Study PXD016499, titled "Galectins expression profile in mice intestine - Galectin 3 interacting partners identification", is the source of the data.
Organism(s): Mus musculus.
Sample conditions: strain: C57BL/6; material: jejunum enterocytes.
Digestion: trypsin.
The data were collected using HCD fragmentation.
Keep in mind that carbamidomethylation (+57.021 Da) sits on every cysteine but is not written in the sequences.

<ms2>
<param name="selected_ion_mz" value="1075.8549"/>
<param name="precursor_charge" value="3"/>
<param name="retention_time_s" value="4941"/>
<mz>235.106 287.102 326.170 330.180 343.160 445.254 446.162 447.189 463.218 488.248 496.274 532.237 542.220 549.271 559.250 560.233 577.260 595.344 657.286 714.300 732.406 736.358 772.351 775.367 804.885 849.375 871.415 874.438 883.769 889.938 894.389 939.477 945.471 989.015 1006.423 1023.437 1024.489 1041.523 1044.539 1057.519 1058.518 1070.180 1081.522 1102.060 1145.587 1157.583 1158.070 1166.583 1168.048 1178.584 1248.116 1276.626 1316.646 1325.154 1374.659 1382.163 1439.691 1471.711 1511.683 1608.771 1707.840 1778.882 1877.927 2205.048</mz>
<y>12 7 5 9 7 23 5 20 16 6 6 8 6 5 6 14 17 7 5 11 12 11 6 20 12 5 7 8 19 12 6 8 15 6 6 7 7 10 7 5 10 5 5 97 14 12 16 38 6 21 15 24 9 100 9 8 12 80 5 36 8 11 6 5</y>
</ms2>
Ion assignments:
235.106	b2
326.170	int PEV
330.180	b3-H2O
343.160	int IDN
445.254	y4
447.189	int PGYE
463.218	b4
496.274	int PEVVA
559.250	b5-H2O
560.233	b5-NH3
577.260	b5
595.344	int PEVVAV
657.286	b6-NH3
714.300	b7-NH3
736.358	y16 2+
775.367	y8
804.885	y17 2+
874.438	y9
889.938	y19 2+
894.389	b8
939.477	y20 2+
945.471	y10
989.015	y21 2+
1006.423	b9-NH3
1023.437	b9
1044.539	y11
1070.180	precursor-NH3 3+
1102.060	y23 2+
1145.587	y12
1157.583	y24-H2O 2+
1158.070	y24-NH3 2+
1166.583	y24 2+
1168.048	b23-NH3 2+
1248.116	y25 2+
1276.626	y26 2+
1316.646	y27-NH3 2+
1325.154	y27 2+
1374.659	y15
1382.163	y28 2+
1439.691	y29 2+
1471.711	y16
1608.771	y17
1707.840	y18
1778.882	y19
1877.927	y20
Possible sequences: {"FSIDNPGYEPEVVAVHPGGDTVAVGGTDGNVR": 0.99}
Modified residues: none | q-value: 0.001 | Species: Mus musculus | Residues whose order the peaks leave open: F1-S2, P10-E11, G18-D20, G25-D28, G29-R32